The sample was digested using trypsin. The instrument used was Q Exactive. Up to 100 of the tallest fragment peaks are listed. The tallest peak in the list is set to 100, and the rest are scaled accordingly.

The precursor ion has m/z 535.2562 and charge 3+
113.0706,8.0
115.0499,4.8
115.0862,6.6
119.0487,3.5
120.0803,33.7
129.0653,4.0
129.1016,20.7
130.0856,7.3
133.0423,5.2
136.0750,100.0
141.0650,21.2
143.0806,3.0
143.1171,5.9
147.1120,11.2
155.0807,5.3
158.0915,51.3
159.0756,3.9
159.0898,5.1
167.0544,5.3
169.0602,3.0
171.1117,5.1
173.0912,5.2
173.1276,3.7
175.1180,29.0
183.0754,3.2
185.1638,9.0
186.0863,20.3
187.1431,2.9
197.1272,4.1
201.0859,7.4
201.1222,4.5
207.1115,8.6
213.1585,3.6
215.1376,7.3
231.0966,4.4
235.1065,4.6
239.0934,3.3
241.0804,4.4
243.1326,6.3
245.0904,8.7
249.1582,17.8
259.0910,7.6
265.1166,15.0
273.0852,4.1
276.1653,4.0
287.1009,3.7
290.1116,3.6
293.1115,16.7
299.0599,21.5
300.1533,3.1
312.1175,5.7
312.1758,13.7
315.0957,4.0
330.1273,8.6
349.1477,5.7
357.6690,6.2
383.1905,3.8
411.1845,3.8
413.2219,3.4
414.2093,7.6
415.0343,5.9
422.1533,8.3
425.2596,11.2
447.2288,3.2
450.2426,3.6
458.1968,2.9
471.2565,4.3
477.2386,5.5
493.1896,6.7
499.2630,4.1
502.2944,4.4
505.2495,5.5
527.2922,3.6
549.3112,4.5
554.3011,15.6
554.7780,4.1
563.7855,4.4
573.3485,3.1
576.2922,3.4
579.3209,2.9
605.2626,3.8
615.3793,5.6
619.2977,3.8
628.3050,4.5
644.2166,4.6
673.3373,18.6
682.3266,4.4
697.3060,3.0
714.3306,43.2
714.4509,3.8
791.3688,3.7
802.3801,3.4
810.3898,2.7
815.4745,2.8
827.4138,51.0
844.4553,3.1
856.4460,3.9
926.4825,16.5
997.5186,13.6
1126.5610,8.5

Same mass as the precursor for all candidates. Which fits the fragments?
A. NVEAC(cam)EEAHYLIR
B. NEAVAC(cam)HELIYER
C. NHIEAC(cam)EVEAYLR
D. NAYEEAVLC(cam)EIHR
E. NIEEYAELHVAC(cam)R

Answer: D

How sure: 0.99
Matched peaks: 136.0750 immonium Y; 158.0915 a2+; 827.4138 y6+; 714.3306 y5+; 175.1180 y1+; 186.0863 b2+; 293.1115 internal-YE; 926.4825 y7+; 554.3011 y4+; 265.1166 internal-YE-CO; 312.1758 y2+; 997.5186 y8+; 425.2596 y3+; 185.1638 internal-VL-CO; 330.1273 internal-EEA; 207.1115 internal-AY-CO; 1126.5610 y9+; 422.1533 internal-YEE; 259.0910 internal-EE; 414.2093 y6++; 201.0859 internal-EA; 215.1376 internal-EI-CO; 493.1896 internal-AYEE; 243.1326 internal-EI; 357.6690 y5++; 143.1171 internal-AV-CO; 312.1175 internal-EEA-H2O; 349.1477 b3+; 133.0423 immonium C(cam); 173.0912 internal-EA-CO; 171.1117 internal-AV; 235.1065 internal-AY; 628.3050 y10++; 231.0966 internal-EE-CO; 241.0804 internal-EE-H2O; 563.7855 y9++; 499.2630 y8++; 554.7780 y9-H2O++; 619.2977 y10-H2O++; 213.1585 internal-VL; 802.3801 parent++; 183.0754 internal-EA-H2O; 300.1533 internal-EAV; 169.0602 b2-NH3+; 697.3060 y5-NH3+; 810.3898 y6-NH3+